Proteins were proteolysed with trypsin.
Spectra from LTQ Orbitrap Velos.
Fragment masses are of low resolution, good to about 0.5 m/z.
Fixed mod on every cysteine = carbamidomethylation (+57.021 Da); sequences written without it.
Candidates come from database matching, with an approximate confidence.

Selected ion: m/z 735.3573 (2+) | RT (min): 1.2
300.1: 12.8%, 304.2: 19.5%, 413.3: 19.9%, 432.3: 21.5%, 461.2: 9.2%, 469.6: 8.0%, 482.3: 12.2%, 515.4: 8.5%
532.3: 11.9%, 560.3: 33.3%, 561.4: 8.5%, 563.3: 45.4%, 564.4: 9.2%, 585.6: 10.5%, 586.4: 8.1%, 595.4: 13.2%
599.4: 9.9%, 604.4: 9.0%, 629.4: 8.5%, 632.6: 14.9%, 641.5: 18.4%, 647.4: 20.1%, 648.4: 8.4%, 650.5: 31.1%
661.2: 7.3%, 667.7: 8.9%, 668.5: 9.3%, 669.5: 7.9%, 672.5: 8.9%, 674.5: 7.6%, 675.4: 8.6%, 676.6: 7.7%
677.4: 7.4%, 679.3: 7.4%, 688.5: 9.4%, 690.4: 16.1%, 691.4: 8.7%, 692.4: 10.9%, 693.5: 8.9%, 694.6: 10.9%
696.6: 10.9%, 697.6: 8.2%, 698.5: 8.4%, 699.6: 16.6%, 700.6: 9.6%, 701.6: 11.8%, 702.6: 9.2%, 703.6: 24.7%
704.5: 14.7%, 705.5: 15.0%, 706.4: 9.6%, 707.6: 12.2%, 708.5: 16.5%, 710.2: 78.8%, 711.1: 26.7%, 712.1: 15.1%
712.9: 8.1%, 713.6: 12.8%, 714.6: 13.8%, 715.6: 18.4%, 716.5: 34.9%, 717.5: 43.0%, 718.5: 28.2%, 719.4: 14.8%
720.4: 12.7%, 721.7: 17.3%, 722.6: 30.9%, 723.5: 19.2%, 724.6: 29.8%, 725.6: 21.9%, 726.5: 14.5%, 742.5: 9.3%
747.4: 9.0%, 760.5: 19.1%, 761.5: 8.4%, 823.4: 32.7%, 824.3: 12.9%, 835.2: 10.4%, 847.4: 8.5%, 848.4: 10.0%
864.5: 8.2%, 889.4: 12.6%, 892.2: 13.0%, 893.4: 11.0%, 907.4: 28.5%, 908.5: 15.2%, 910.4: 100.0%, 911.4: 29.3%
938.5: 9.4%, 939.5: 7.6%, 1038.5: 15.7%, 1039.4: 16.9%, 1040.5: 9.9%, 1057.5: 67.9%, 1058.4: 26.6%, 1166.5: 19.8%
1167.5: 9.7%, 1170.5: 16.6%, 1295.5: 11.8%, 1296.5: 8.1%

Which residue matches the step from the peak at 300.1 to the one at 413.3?
It works out to 113.2, which fits leucine or isoleucine (L/I) (residue mass 113.1).

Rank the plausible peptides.
AVELFSLM(ox)MQER
Confidence in the match: 0.98
Not ruled out: none

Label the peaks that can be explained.
b3 (300.1) | y2 (304.2) | b4 (413.3) | y3 (432.3) | a5 (532.3) | b5 (560.3) | b5 isotope (561.4) | y4 (563.3) | y4 isotope (564.4) | b6-H2O (629.4) | b6 (647.4) | b6 isotope (648.4) | y10^2+ (650.5) | y5 (710.2) | y5 isotope (711.1) | b7 (760.5) | b7 isotope (761.5) | y6 (823.4) | y6 isotope (824.3) | b8-H2O (889.4) | b8 (907.4) | b8 isotope (908.5) | y7 (910.4) | y7 isotope (911.4) | b9 (1038.5) | y8-H2O (1039.4) | y8 (1057.5) | y8 isotope (1058.4) | b10 (1166.5) | b10 isotope (1167.5)

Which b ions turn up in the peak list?
b3, b4, b5, b6, b7, b8, b9 and b10.

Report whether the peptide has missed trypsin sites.
The peptide contains none.